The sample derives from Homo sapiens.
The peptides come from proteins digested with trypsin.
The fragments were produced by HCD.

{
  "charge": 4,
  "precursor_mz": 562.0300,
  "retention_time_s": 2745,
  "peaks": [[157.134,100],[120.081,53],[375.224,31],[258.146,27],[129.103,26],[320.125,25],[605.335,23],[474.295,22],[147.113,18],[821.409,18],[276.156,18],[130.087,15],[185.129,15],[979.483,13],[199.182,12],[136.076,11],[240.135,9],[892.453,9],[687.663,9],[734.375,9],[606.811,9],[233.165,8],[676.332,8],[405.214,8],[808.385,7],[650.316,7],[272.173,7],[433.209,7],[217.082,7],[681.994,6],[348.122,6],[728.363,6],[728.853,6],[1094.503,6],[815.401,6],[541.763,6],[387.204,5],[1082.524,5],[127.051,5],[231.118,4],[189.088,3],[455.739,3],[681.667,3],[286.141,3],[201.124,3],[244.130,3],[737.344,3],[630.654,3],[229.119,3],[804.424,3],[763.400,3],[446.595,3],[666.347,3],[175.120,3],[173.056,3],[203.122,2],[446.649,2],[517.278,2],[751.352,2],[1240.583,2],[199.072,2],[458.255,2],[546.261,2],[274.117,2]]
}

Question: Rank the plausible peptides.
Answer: AIGDFLKDKYDSASEMVVEK, very likely, 90%

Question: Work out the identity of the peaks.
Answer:
ion	m/z
a2	157.134
imm. F	120.081
y3	375.224
y2-H2O	258.146
y1-H2O	129.103
internal-GDF	320.125
y5	605.335
y4	474.295
y1	147.113
y7	821.409
y2	276.156
y1-NH3	130.087
b2	185.129
y9	979.483
imm. Y	136.076
y8	892.453
y18^3+	687.663
y6	734.375
internal-IGDF	433.209
internal-SE	217.082
internal-SEM	348.122
y10	1094.503
internal-MV	231.118
internal-SE-CO	189.088
internal-IGD	286.141
internal-VE-CO	201.124
internal-KD	244.130
internal-VE	229.119
internal-GD	173.056
internal-MV-CO	203.122
internal-SE-H2O	199.072

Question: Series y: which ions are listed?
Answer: y1, y2, y3, y4, y5, y6, y7, y8, y9, y10 and y18.

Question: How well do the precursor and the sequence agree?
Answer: The m/z calculates to 562.0319, so the error is -3.3 ppm.

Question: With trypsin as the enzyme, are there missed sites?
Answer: Yes; the enzyme missed 2, after K7 and K9.

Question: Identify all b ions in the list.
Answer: b2.